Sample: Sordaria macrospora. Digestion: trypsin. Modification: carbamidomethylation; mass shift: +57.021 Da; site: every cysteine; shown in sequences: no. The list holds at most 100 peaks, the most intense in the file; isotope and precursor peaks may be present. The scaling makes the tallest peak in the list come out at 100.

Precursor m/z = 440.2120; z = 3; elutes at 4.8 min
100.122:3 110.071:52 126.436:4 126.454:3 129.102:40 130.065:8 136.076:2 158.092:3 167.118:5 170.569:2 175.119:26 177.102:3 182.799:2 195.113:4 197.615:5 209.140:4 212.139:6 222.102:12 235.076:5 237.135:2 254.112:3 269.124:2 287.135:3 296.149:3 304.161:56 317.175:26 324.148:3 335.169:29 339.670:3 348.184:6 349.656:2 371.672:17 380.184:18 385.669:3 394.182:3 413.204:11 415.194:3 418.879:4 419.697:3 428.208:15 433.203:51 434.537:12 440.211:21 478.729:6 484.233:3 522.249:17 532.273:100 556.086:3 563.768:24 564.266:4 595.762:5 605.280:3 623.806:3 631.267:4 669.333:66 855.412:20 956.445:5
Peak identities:
175.119 → y1 +R
304.161 → y2 +E
433.203 → y3 +E
532.273 → y4 +V
669.333 → y5 +H
335.169 → y5++
855.412 → y6 +W
428.208 → y6++
478.729 → y7++ +T
522.249 → y8++ +S
595.762 → y9++ +M[Oxidation]
394.182 → b6++
158.092 → y1-NH3
287.135 → y2-NH3
415.194 → y3-H2O
419.697 → y6-NH3++
563.768 → y9-CH4SO++
212.139 → b2-CH4SO
385.669 → b6-NH3++
418.879 → precursor-CH4SO+++
434.537 → precursor-NH3+++
440.211 → precursor+++
209.140 → internal HV-CO
235.076 → internal M[Oxidation]S
237.135 → internal HV
296.149 → internal WH-CO
324.148 → internal WH
110.071 → immonium H
564.266 → y9-CH4SO++ M+1
ID: KM[Oxidation]STWHVEER, very strong, 99%
Chemical formula: C56H87N17O18S
Precursor mass error: +0.5 ppm
Backbone bonds with an ion: 9 of 9
Protein match: Lem3/Cdc50 (SMACR_03232, A0A8S9A0R6)
Observed mass: 1317.614 Da
Order taken from the database: none